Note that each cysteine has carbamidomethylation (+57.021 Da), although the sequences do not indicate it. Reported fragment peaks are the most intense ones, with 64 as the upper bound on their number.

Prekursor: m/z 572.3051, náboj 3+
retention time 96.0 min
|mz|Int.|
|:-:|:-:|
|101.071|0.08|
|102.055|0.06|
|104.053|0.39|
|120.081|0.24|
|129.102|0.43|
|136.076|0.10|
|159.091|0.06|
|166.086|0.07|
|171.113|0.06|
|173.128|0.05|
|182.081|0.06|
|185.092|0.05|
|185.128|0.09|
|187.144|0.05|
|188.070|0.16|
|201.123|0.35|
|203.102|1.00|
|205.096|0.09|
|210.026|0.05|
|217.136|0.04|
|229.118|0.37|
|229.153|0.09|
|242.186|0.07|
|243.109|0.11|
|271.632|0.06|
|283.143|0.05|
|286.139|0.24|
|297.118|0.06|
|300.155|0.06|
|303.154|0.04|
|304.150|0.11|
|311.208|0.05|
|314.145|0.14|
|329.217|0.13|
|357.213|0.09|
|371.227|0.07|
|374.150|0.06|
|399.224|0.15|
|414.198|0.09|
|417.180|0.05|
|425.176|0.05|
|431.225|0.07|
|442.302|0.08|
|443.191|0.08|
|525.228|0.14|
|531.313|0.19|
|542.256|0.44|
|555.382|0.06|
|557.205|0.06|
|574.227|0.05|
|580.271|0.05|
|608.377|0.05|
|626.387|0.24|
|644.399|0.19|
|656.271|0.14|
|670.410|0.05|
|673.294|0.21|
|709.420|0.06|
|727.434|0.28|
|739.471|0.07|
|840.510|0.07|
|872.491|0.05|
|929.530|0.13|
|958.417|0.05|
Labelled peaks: 203.102 -> y2 | 304.150 -> y3 | 531.313 -> y5 | 644.399 -> y6 | 929.530 -> y9 | 229.118 -> b2 | 300.155 -> b3 | 414.198 -> b4 | 542.256 -> b5 | 673.294 -> b6 | 185.092 -> y2-H2O | 286.139 -> y3-H2O | 626.387 -> y6-H2O | 739.471 -> y7-H2O | 525.228 -> b5-NH3 | 656.271 -> b6-NH3 | 201.123 -> a2 | 171.113 -> internal LG | 242.186 -> internal IK | 243.109 -> internal NQ | 311.208 -> internal KVT-H2O | 314.145 -> internal ANQ | 329.217 -> internal KVT | 374.150 -> internal NQM | 399.224 -> internal LGDL | 417.180 -> internal MLGD | 442.302 -> internal IKVT | 443.191 -> internal EANQ | 101.071 -> immonium Q | 102.055 -> immonium E | 104.053 -> immonium M
Interpretation: VEANQMLGDLIKVTPS - confident
Calculated monoisotopic mass: 1713.8971 Da
Mass error: -2.1 ppm
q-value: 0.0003
From protein: Pyruvate carboxylase, mitochondrial (PC, P11498)
Residues: 895-910
Taxon: Homo sapiens
Neutral mass: 1713.893 Da
Peptide ends: one end was not made by the enzyme

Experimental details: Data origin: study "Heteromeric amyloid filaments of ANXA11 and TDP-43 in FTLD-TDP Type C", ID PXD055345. organism=Homo sapiens. Recorded for this sample: material: prefrontal cortex, sarkosyl-insoluble filament extract; clinical group: FTLD-TDP type C; extract: sarkosyl-insoluble, chymotrypsin digest; fraction: 1. Peptides were produced with chymotrypsin as the protease. Precursors were fragmented using HCD; instrument: Q Exactive Plus.